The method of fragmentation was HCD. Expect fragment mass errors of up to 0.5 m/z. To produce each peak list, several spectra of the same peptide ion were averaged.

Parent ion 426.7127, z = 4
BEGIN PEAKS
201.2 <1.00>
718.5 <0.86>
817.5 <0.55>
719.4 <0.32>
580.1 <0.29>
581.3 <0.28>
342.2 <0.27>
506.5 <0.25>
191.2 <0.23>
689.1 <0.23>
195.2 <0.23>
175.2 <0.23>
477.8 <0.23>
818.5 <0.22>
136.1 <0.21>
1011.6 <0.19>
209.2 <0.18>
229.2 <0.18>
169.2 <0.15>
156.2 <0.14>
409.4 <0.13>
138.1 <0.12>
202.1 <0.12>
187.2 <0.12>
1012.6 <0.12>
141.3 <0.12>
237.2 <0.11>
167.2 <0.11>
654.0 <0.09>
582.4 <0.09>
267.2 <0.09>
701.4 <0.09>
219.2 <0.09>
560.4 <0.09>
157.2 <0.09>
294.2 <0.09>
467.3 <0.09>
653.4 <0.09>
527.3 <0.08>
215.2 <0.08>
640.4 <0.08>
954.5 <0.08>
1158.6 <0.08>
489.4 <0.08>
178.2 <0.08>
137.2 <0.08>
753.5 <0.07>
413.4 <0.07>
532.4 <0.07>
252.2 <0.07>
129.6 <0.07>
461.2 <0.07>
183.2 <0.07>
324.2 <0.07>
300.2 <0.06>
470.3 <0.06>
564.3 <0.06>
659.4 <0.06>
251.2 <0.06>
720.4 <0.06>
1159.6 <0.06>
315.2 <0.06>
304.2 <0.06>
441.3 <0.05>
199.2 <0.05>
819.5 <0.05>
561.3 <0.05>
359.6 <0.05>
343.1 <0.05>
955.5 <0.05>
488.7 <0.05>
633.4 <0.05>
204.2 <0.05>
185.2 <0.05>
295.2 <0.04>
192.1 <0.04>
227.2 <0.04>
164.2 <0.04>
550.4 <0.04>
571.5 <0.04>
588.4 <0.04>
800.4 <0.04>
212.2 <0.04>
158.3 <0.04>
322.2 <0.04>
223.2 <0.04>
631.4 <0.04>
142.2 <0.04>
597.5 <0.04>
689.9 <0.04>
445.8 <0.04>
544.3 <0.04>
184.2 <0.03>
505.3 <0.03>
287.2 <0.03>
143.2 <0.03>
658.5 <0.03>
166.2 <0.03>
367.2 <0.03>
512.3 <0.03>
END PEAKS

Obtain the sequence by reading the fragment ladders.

Precursor record: m/z 426.7127 | charge 4+ | neutral mass 1702.822 Da.

For the y series, read from the C-terminus and start from water plus a proton (19.018):
y1 175.2: +156.2 = R
y2 304.2: +129.0 = E
y3 467.3: +163.1 = Y
y4 581.3: +114.0 = N
y5 718.5: +137.2 = H
y6 817.5: +99.0 = V
y7 954.5: +137.0 = H
y8 1011.6: +57.1 = G
y9 1158.6: +147.0 = F
Delta mass, final y ion to intact peptide (MH+): 545.2 = an unassigned stretch

Together the steps give (545.2 Da)FGHVHNYER, with each open stretch written as its mass.

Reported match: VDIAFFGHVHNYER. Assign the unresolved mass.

VDIAF accounts for the 545.2 gap (calc. 545.285).
Its calculated mass is 1702.822 Da, and the precursor gives 1702.822.

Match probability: 0.99
Interpreted peaks: 136.1 = Imm-Y, 175.2 = y1, 187.2 = a2, 215.2 = b2, 287.2 = y2-NH3, 300.2 = a3, 304.2 = y2, 409.4 = y6++, 467.3 = y3, 477.8 = y7++, 506.5 = y8++, 564.3 = y4-NH3, 580.1 = y9++, 581.3 = y4, 582.4 = y4 13C, 653.4 = y10++, 689.1 = y11++, 718.5 = y5, 719.4 = y5 13C, 800.4 = y6-NH3, 817.5 = y6, 818.5 = y6 13C, 954.5 = y7, 955.5 = y7 13C, 1011.6 = y8, 1012.6 = y8 13C, 1158.6 = y9, 1159.6 = y9 13C